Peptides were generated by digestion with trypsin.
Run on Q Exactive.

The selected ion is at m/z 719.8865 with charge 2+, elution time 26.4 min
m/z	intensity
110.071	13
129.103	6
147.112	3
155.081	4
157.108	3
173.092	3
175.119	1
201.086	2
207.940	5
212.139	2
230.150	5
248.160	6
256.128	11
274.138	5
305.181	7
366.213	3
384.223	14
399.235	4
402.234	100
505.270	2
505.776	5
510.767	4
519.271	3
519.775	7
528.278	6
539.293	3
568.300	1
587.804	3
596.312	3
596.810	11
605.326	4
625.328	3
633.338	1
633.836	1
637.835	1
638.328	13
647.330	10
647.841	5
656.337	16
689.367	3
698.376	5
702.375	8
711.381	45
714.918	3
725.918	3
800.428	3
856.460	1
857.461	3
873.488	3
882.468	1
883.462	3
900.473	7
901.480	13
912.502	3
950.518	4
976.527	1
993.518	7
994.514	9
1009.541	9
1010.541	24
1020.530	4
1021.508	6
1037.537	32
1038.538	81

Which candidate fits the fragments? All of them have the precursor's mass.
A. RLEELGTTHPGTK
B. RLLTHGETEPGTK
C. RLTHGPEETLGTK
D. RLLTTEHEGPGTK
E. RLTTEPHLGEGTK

A
Matched b and y ions stand at 12 for A, 7 for B, 5 for C, 7 for D and 5 for E.

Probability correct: 0.99
Fragment matches: 110.071 imm(H) | 129.103 y1-H2O | 147.112 y1 | 155.081 PG internal | 230.150 y2-H2O | 248.160 y2 | 256.128 PGT internal | 305.181 y3 | 384.223 y4-H2O | 399.235 b3 | 402.234 y4 | 519.271 b9^2+ | 528.278 b4 | 539.293 y5 | 596.312 b11^2+ | 698.376 b6 | 882.468 b8-H2O | 900.473 b8 | 1009.541 a9 | 1037.537 b9